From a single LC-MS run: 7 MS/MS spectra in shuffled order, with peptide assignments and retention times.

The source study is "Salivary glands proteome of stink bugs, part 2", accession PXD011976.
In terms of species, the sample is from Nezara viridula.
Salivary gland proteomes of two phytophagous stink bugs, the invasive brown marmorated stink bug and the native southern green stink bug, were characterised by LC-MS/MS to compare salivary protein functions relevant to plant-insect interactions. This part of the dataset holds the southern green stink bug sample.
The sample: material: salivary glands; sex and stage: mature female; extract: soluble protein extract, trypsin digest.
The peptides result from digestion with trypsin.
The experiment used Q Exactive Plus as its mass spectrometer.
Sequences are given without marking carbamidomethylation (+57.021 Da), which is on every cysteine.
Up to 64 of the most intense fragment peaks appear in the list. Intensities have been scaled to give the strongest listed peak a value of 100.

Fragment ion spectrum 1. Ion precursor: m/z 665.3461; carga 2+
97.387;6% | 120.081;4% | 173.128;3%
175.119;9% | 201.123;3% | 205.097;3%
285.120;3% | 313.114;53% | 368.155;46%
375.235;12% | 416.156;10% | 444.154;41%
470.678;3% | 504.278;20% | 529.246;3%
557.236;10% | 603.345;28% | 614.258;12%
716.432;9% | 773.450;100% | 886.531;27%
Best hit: (pyro)-QSGGMIGLVESLR
Match confidence: 99%
Annotated peaks: 773.450 -> y7 | 313.114 -> b4 | 444.154 -> b5 | 603.345 -> y5 | 886.531 -> y8 | 504.278 -> y4 | 375.235 -> y3 | 614.258 -> b7 | 416.156 -> a5 | 557.236 -> b6 | 175.119 -> y1 | 716.432 -> y6 | 173.128 -> int(SL-CO) | 529.246 -> a6 | 285.120 -> a4 | 201.123 -> int(SL)
Retention time: 56.1 min

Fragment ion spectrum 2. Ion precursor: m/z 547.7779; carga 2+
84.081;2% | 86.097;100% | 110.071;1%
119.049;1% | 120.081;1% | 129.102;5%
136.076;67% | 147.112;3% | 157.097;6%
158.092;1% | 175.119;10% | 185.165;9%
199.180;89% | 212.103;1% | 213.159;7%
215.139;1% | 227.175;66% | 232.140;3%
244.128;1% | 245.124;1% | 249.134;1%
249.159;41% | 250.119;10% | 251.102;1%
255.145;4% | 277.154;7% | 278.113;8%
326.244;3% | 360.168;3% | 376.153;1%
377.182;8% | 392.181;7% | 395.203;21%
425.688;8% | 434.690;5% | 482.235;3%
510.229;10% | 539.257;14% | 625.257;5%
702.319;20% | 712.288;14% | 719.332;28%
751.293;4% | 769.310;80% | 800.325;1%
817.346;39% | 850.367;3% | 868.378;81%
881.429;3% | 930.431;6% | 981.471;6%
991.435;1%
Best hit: LLVGSDDYGR
Match confidence: 99%
Annotated peaks: 86.097 -> immonium L/I | 199.180 -> a2 | 868.378 -> y8 | 769.310 -> y7 | 136.076 -> immonium Y | 227.175 -> b2 | 395.203 -> y3 | 712.288 -> y6 | 175.119 -> y1 | 510.229 -> y4 | 185.165 -> int(LV-CO) | 425.688 -> y8-H2O^2+ | 213.159 -> int(LV) | 981.471 -> y9 | 157.097 -> int(VG) | 129.102 -> int(VG-CO) | 434.690 -> y8^2+ | 625.257 -> y5 | 751.293 -> y7-H2O | 326.244 -> b3 | 850.367 -> y8-H2O | 232.140 -> y2 | 158.092 -> y1-NH3 | 244.128 -> int(VGS) | 376.153 -> y7-H2O^2+
Likely also present: YLDYGGYSR (2+), giving 277.154 -> b2 | 392.181 -> b3 | 482.235 -> y4 | 539.257 -> y5 | 702.319 -> y6 | 817.346 -> y7 | 930.431 -> y8
Retention time: 23.5 min

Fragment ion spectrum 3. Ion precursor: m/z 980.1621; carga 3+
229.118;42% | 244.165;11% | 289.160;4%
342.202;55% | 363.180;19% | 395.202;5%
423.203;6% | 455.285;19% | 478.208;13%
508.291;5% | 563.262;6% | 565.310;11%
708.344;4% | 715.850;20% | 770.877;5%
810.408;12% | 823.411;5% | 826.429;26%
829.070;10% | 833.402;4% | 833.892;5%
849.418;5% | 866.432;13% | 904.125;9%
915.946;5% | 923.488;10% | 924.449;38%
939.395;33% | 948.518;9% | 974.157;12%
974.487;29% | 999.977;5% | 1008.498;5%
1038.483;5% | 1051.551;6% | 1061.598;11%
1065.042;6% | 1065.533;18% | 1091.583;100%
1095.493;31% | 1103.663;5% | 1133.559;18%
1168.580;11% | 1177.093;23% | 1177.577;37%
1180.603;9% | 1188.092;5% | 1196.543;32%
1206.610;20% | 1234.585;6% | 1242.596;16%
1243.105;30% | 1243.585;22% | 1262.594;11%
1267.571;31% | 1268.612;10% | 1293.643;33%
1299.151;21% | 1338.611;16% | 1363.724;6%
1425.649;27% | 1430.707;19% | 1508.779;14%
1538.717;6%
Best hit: DLILMSHLQESIQHSDPSTQILYNR
Match confidence: 99%
Annotated peaks: 1091.583 -> y9 | 342.202 -> b3 | 229.118 -> b2 | 924.449 -> b16^2+ | 1293.643 -> y11 | 1243.105 -> y21^2+ M+1 | 974.487 -> precursor-NH3^3+ | 1177.093 -> y20^2+ | 1299.151 -> y22^2+ | 715.850 -> y12^2+ | 1206.610 -> y10 | 455.285 -> b4 | 1430.707 -> y12 | 1133.559 -> y19^2+ | 1242.596 -> y21^2+ | 1508.779 -> b13 | 866.432 -> y22^3+ | 974.157 -> precursor-H2O^3+ | 810.408 -> b7 | 1168.580 -> y20-NH3^2+ | 565.310 -> y4 | 923.488 -> b8 | 904.125 -> y23^3+ | 1180.603 -> b10 | 1051.551 -> b9 | 1065.042 -> y18^2+ | 823.411 -> b14^2+ | 999.977 -> y17-NH3^2+ | 915.946 -> b16-NH3^2+ | 770.877 -> y13-H2O^2+ | 1008.498 -> y17^2+ | 289.160 -> y2
Retention time: 47.3 min

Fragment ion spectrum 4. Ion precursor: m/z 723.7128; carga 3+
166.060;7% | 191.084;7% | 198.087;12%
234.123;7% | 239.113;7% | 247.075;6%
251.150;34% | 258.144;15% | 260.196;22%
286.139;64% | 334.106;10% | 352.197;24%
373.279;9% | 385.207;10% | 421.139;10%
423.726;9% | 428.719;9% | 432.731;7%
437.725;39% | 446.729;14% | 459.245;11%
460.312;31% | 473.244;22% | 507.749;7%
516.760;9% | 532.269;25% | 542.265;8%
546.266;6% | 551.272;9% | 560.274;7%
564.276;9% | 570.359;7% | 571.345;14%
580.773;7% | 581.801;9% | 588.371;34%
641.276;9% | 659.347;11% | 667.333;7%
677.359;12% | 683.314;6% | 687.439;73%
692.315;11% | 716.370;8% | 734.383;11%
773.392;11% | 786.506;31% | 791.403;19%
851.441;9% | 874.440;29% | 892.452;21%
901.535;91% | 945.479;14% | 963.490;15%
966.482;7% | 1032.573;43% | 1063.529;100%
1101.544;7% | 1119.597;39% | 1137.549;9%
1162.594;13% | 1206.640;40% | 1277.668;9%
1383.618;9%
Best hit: IHTPDLGGTASSMDVVQSILK
Match confidence: 99%
Annotated peaks: 901.535 -> y8 | 687.439 -> y6 | 286.139 -> int(DLG) | 1032.573 -> y9 | 1206.640 -> y11 | 437.725 -> b9-H2O^2+ | 1119.597 -> y10 | 588.371 -> y5 | 251.150 -> b2 | 786.506 -> y7 | 460.312 -> y4 | 874.440 -> b9-H2O | 352.197 -> b3 | 473.244 -> b10-H2O^2+ | 260.196 -> y2 | 892.452 -> b9 | 791.403 -> b8 | 963.490 -> b10 | 446.729 -> b9^2+ | 945.479 -> b10-H2O | 571.345 -> y5-NH3 | 677.359 -> b6 | 659.347 -> b6-H2O | 773.392 -> b8-H2O | 734.383 -> b7 | 692.315 -> b14^2+ | 421.139 -> int(SSMD) | 334.106 -> int(SMD) | 1277.668 -> y12 | 564.276 -> b5 | 1137.549 -> b12 | 516.760 -> b11-H2O^2+ | 1383.618 -> b14 | 373.279 -> y3 | 716.370 -> b7-H2O | 560.274 -> b12-H2O^2+ | 239.113 -> int(HT) | 570.359 -> y5-H2O | 247.075 -> int(MD) | 683.314 -> b14-H2O^2+ | 546.266 -> b5-H2O
Retention time: 47.7 min

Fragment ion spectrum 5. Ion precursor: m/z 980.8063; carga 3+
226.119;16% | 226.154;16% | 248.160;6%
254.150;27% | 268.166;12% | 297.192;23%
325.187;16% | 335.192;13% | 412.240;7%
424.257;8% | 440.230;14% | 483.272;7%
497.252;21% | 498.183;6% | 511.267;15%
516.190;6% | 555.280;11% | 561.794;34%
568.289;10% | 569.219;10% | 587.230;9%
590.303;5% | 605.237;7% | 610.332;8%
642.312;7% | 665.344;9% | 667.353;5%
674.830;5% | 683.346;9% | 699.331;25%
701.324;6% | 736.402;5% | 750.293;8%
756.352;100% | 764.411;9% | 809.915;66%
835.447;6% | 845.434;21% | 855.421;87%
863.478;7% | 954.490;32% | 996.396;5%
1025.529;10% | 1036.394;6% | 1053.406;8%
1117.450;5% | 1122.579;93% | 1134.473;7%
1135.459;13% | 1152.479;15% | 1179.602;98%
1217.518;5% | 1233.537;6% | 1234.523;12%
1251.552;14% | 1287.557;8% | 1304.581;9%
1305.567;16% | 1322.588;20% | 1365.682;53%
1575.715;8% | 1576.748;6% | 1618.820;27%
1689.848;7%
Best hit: EDSTTAYNNGVVAPGVWGPAVVGGSGYSTK
Match confidence: 99%
Annotated peaks: 756.352 -> y8 | 1179.602 -> y13 | 1122.579 -> y12 | 855.421 -> y9 | 809.915 -> y17^2+ | 1365.682 -> y14 | 561.794 -> y12^2+ | 954.490 -> y10 | 254.150 -> int(PGV) | 1618.820 -> y17 | 699.331 -> y7 | 845.434 -> y18^2+ | 497.252 -> int(PGVWG) | 1322.588 -> b13 | 1305.567 -> b13-NH3 | 325.187 -> int(VAPG) | 226.119 -> int(APG) | 1152.479 -> b11 | 440.230 -> int(PGVW) | 1251.552 -> b12 | 1135.459 -> b11-NH3 | 335.192 -> y3 | 1234.523 -> b12-NH3 | 268.166 -> int(VAP) | 555.280 -> y5 | 1025.529 -> y11 | 683.346 -> y14^2+ | 1304.581 -> b13-H2O | 587.230 -> b6-H2O | 424.257 -> int(PAVVG) | 1053.406 -> b10 | 750.293 -> b7-H2O | 1134.473 -> b11-H2O | 642.312 -> y6 | 605.237 -> b6 | 1689.848 -> y18 | 516.190 -> b5-H2O | 1036.394 -> b10-NH3 | 1233.537 -> b12-H2O | 248.160 -> y2 | 590.303 -> y13^2+ | 674.830 -> y14-NH3^2+ | 996.396 -> b9
Retention time: 42.9 min

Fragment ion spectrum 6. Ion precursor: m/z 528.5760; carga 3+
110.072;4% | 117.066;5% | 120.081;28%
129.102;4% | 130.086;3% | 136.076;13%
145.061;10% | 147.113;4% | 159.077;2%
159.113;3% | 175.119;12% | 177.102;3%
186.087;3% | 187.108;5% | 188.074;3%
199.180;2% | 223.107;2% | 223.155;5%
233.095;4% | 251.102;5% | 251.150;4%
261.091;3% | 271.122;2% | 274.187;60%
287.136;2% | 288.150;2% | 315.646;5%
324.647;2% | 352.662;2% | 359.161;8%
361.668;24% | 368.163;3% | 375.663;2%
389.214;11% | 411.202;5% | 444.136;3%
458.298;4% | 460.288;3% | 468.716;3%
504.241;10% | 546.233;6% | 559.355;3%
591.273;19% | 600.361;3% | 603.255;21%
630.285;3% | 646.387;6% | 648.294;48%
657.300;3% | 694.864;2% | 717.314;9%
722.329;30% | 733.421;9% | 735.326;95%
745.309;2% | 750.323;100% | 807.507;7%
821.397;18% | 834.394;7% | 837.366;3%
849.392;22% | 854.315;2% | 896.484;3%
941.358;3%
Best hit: MREEGFVSGSDDVR
Match confidence: 99%
Annotated peaks: 750.323 -> b6 | 735.326 -> y7 | 274.187 -> y2 | 648.294 -> y6 | 722.329 -> a6 | 120.081 -> immonium F | 849.392 -> b7 | 603.255 -> b5 | 591.273 -> y5 | 821.397 -> a7 | 175.119 -> y1 | 389.214 -> y3 | 145.061 -> int(SG) | 504.241 -> y4 | 717.314 -> y7-H2O | 359.161 -> y7-H2O^2+ | 834.394 -> y8 | 546.233 -> b4 | 187.108 -> int(VS) | 315.646 -> y6-H2O^2+ | 117.066 -> int(SG-CO) | 368.163 -> y7^2+ | 630.285 -> y6-H2O | 468.716 -> b8^2+ | 159.113 -> int(VS-CO) | 271.122 -> b2-NH3 | 288.150 -> b2 | 324.647 -> y6^2+ | 375.663 -> b6^2+ | 287.136 -> y5-H2O^2+
Retention time: 20.1 min

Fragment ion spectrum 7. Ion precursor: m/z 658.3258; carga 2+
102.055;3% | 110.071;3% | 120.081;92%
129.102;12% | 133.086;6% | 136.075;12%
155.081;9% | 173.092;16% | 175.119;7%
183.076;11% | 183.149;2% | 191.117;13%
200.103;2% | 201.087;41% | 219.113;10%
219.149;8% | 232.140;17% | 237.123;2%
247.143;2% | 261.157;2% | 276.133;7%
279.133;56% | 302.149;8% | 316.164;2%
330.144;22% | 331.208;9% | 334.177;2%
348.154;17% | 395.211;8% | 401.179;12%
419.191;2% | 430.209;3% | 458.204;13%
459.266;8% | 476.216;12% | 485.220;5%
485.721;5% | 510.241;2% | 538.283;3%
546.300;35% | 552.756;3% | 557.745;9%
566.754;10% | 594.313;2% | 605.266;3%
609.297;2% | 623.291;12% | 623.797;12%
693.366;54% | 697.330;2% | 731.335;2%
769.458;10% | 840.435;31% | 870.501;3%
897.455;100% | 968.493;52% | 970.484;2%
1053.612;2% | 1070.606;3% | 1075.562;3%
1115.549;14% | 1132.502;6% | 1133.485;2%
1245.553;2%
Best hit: EAFAGFFSQVGR
Match confidence: 99%
Annotated peaks: 897.455 -> y8 | 120.081 -> immonium F | 693.366 -> y6 | 968.493 -> y9 | 201.087 -> b2 | 546.300 -> y5 | 840.435 -> y7 | 330.144 -> b3-H2O | 348.154 -> b3 | 232.140 -> y2 | 173.092 -> a2 | 191.117 -> int(AF-CO) | 458.204 -> b5-H2O | 476.216 -> b5 | 401.179 -> b4-H2O | 183.076 -> b2-H2O | 219.113 -> int(AF) | 331.208 -> y3 | 459.266 -> y4 | 276.133 -> int(FAG) | 175.119 -> y1 | 605.266 -> b6-H2O | 102.055 -> a1 | 419.191 -> b4
Retention time: 44.9 min